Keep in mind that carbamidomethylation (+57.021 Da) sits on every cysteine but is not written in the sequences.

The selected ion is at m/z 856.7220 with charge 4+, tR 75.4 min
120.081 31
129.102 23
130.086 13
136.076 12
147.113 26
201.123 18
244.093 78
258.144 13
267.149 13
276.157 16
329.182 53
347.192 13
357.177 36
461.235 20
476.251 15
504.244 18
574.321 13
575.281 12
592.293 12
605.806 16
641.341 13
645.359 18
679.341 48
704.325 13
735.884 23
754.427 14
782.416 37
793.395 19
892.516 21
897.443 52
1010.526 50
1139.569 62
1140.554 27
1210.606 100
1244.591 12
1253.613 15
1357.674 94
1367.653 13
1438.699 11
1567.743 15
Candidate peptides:
- NYIHLIPLVERPAILDSVNM(ox)NLGYILAVEK: 60%
Measured neutral mass: 3422.859 Da
Identified fragments: 147.113 y1; 276.157 y2; 892.516 y8; 641.341 b5; 754.427 b6; 129.102 y1-H2O; 130.086 y1-NH3; 258.144 y2-H2O; 136.076 imm. Y

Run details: Sample details: organism: Metallosphaera javensis; material: whole cells; treatment: none (host monoculture). The protease used was trypsin. Instrument: Orbitrap Exploris 480 (fragmentation by HCD).